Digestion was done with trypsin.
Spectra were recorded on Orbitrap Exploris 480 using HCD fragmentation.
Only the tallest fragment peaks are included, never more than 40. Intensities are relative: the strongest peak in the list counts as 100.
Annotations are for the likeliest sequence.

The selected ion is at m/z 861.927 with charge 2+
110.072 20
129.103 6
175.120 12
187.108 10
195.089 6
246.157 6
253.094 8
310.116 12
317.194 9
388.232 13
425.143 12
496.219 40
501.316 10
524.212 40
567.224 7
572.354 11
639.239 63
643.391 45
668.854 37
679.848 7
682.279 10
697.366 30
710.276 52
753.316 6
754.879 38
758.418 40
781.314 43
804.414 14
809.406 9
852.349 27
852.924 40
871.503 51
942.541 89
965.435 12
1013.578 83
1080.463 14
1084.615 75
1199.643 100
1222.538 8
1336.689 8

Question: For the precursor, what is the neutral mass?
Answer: 1721.839 Da, obtained as 2 × (m/z − 1.00728).

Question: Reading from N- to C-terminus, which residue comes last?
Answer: The residue is arginine (R).

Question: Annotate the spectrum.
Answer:
175.12: y1
246.16: y2
317.19: y3
388.23: y4
501.32: y5
572.35: y6
643.39: y7
758.42: y8
871.50: y9
942.54: y10
1013.58: y11
1084.62: y12
1199.64: y13
668.85: y14++
697.37: y15++
754.88: y16++
804.41: y17++
524.21: b5
639.24: b6
710.28: b7
781.31: b8
852.35: b9
965.44: b10
1080.46: b11
1222.54: b13
187.11: a2
496.22: a5
682.28: a7
753.32: a8
852.92: p-H2O++
195.09: internal-GH
253.09: internal-HD
310.12: internal-DGH
425.14: internal-DGHD
110.07: immonium H

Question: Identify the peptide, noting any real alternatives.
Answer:
  DVDGHDAAALDAALAAAR (0.99)

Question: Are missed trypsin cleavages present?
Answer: None present.